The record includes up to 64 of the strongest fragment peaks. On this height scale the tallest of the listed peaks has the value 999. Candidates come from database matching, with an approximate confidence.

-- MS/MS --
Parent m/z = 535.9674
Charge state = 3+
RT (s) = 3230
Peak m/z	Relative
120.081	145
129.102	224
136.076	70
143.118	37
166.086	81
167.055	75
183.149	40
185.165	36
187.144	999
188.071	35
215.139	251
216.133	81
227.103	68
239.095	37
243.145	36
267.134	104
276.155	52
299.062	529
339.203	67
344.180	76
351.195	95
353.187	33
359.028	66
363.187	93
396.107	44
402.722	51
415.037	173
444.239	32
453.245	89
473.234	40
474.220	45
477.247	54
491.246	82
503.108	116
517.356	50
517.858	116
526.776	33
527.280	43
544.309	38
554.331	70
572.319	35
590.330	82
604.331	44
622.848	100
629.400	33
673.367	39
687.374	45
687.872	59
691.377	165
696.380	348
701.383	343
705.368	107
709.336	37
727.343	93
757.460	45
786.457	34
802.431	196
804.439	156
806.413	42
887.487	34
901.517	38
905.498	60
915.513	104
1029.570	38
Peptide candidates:
1) TLFSNKITPIQSKE - firm, 99%
Modifications: none
Theoretical neutral mass: 1604.8774 Da
Mass error: +1.9 ppm
Share of listed intensity explained: 54%
Bond coverage: 9 of 13
Source protein: Adenylate kinase 4, mitochondrial (AK4, P27144)
Location: 208-221
Organism: Homo sapiens
Stretches of unproven order: T1-L2, S4-K6, K13-E14
Fragment ions: 120.081: immonium F | 187.144: a2 | 215.139: b2 | 216.133: internal SK | 243.145: internal NK | 276.155: y2 | 339.203: internal PIQ | 351.195: y6++ | 363.187: y3 | 473.234: y4-H2O | 474.220: y4-NH3 | 477.247: internal FSNK | 491.246: y4 | 554.331: internal PIQSK | 604.331: y5 | 622.848: y11++ | 673.367: b6-H2O | 687.374: y12-H2O++ | 687.872: y12-NH3++ | 691.377: b6 | 696.380: y12++ | 701.383: y6 | 786.457: b7-H2O | 802.431: y7 | 915.513: y8

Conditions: Sample: Homo sapiens. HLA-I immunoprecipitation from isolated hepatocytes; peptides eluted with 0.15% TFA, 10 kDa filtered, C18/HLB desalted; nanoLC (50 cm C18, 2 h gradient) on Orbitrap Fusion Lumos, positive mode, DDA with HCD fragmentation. Sample conditions: extract: HLA-I bound peptides (immunoprecipitation). Digestion protocol: none (no protease). Tandem mass spectra were obtained on Orbitrap Fusion Lumos by means of HCD fragmentation.